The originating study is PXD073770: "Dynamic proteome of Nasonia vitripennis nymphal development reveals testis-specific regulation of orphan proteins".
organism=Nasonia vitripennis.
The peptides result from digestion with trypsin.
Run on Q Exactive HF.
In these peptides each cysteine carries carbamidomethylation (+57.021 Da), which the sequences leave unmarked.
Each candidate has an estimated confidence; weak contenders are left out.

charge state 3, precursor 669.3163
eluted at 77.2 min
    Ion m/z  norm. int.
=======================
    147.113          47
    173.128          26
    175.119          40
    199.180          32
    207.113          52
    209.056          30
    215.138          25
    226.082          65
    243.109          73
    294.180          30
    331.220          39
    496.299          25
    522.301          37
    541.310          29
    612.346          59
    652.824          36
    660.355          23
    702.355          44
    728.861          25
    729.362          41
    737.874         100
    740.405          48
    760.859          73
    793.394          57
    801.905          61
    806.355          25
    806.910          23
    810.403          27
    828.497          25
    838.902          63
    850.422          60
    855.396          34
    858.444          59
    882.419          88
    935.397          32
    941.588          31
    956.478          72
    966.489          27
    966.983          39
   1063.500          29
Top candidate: NQSGVSEGALKEFSM(ox)MFK
Probability: 55%
Runners-up: NQSGVSEGALKEFSMM(ox)FK (prob. 45%)
Neutral mass: 2004.927 Da
Matched peaks (best match):
- y1, 147.113
- b2-NH3, 226.082
- b2, 243.109
- y2, 294.180
- y11²⁺, 652.824
- y13-CH4SO²⁺, 728.861
- y13-CH4SO²⁺ isotope, 729.362
- y13²⁺, 760.859
- y6, 806.355
- y15-CH4SO²⁺, 806.910
- y15²⁺, 838.902
- y16-CH4SO²⁺, 850.422
- y16²⁺, 882.419
- y7, 935.397
- y8, 1063.500